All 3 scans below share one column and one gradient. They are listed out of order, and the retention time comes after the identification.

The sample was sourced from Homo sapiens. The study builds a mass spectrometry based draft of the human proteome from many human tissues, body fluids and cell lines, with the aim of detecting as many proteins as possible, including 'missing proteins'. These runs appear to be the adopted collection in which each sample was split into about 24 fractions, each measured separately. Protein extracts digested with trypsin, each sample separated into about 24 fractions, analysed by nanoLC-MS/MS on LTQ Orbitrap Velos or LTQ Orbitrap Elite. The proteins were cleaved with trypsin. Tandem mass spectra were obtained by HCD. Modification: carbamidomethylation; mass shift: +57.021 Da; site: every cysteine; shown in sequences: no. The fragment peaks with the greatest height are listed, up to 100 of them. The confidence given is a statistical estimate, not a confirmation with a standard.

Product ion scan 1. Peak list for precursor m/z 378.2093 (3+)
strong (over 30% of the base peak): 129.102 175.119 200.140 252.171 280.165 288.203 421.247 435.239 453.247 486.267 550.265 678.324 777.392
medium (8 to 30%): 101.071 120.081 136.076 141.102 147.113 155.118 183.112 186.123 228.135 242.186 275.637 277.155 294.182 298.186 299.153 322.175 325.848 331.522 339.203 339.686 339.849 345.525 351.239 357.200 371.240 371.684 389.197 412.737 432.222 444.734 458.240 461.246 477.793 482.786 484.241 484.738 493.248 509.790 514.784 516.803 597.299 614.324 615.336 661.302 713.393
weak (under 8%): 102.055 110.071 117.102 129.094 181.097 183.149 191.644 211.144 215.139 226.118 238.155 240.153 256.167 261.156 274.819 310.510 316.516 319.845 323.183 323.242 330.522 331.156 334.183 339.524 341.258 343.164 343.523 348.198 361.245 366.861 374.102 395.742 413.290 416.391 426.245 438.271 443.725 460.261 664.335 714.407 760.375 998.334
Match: NLKVQDM(ox)LR
Chance of being right: 0.99
Other possibilities: nothing close
What each peak is: 101.071 is imm. Q; 175.119 is y1; 200.140 is a2; 228.135 is b2; 275.637 is y4^2+; 288.203 is y2; 331.156 is y5-NH3^2+; 339.203 is b3-NH3; 343.164 is int(VQD); 357.200 is y6-CH4SO^2+; 371.240 is y3-CH4SO; 389.197 is y6^2+; 421.247 is y7-CH4SO^2+; 435.239 is y3; 438.271 is b4-NH3; 444.734 is y7-NH3^2+; 453.247 is y7^2+; 477.793 is y8-CH4SO^2+; 486.267 is y4-CH4SO; 509.790 is y8^2+; 550.265 is y4; 614.324 is y5-CH4SO; 661.302 is y5-NH3; 678.324 is y5; 713.393 is y6-CH4SO; 777.392 is y6
Elution time: 20.6 minutes

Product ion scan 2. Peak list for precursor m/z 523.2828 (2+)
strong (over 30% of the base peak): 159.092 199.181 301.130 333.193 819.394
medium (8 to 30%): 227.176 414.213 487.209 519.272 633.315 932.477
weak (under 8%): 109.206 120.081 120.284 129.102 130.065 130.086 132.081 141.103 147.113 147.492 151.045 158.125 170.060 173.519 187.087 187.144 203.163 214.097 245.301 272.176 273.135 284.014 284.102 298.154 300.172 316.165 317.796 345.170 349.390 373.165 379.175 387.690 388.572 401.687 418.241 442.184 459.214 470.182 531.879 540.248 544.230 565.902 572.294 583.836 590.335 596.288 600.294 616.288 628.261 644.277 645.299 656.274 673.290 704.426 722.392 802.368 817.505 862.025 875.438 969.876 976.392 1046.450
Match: LLWNWWK
Chance of being right: 0.99
Other possibilities: nothing close
What each peak is: 129.102 is y1-H2O; 130.086 is y1-NH3; 147.113 is y1; 159.092 is imm. W; 199.181 is a2; 227.176 is b2; 272.176 is int(LW-CO); 273.135 is int(WN-CO); 300.172 is int(LW); 301.130 is int(WN); 316.165 is y2-NH3; 333.193 is y2; 345.170 is int(WW-CO); 373.165 is int(WW); 401.687 is y5-NH3^2+; 414.213 is int(LWN); 487.209 is int(WNW); 519.272 is y3; 600.294 is int(LWNW); 616.288 is y4-NH3; 633.315 is y4; 673.290 is int(WNWW); 802.368 is y5-NH3; 819.394 is y5; 932.477 is y6
Elution time: 52.4 minutes

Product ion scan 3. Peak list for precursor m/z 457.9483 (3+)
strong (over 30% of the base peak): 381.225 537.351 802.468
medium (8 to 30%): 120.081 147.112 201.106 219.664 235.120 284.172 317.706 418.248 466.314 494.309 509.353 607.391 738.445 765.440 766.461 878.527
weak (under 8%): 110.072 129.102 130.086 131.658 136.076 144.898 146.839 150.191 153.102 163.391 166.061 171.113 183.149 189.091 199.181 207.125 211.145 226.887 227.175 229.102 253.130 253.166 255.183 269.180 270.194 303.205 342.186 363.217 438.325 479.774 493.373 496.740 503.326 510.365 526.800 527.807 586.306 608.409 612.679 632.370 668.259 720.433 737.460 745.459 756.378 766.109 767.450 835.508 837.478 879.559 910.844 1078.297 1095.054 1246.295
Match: LRPVAPMLIPHK
Chance of being right: 0.99
Other possibilities: nothing close
What each peak is: 110.072 is imm. H; 129.102 is y1-H2O; 130.086 is y1-NH3; 147.112 is y1; 171.113 is int(VA); 183.149 is int(IP-CO); 199.181 is int(LI-CO); 201.106 is int(PM-CO); 207.125 is int(PH-CO); 211.145 is int(IP); 227.175 is int(LI); 229.102 is int(PM); 235.120 is int(PH); 253.166 is b2-NH3; 269.180 is b5^2+; 270.194 is b2; 284.172 is y2; 317.706 is b6^2+; 342.186 is int(PML); 363.217 is y3-H2O; 381.225 is y3; 418.248 is y7^2+; 466.314 is b4; 494.309 is y4; 509.353 is a5; 537.351 is b5; 607.391 is y5; 765.440 is b7; 878.527 is b8
Elution time: 30.5 minutes